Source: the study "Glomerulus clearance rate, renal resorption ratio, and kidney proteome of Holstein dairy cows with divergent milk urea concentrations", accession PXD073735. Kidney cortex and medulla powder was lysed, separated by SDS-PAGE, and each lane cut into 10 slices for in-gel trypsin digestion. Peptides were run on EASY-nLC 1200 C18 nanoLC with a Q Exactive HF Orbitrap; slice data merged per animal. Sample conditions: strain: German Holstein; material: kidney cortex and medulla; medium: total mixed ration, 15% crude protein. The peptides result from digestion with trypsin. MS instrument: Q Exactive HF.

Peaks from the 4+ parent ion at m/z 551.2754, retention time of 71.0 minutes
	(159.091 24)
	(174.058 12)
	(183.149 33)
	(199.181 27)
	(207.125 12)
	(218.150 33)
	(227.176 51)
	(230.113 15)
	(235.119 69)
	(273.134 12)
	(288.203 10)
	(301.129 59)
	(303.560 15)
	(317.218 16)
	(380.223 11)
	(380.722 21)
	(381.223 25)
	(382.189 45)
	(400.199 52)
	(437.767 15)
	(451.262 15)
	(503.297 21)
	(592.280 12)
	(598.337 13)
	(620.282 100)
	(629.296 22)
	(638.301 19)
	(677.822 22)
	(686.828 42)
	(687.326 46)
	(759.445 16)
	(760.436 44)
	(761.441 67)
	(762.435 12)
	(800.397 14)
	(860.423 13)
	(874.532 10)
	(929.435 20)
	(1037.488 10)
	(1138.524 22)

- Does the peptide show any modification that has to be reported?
  Nope.

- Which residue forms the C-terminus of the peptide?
  That is lysine (K).

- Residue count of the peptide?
  18 residues.

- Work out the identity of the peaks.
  [(218.150, "y2"), (317.218, "y3"), (503.297, "y4"), (1037.488, "y8"), (1138.524, "y9"), (638.301, "y10++"), (686.828, "y11++"), (301.129, "b2"), (400.199, "b3"), (620.282, "b5"), (629.296, "b15+++"), (677.822, "y11-H2O++"), (382.189, "b3-H2O"), (273.134, "a2"), (207.125, "internal-PH-CO"), (235.119, "internal-PH"), (159.091, "W immonium"), (687.326, "y11++ M+1")]

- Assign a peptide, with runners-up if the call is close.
  HYVYGPIPHTFEEEWVAK - probable

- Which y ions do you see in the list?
  y2, y3, y4, y8, y9, y10 and y11.

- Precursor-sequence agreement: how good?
  The calculated m/z comes out at 551.2718, for an error of +6.5 ppm.

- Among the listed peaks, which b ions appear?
  b2, b3, b5 and b15.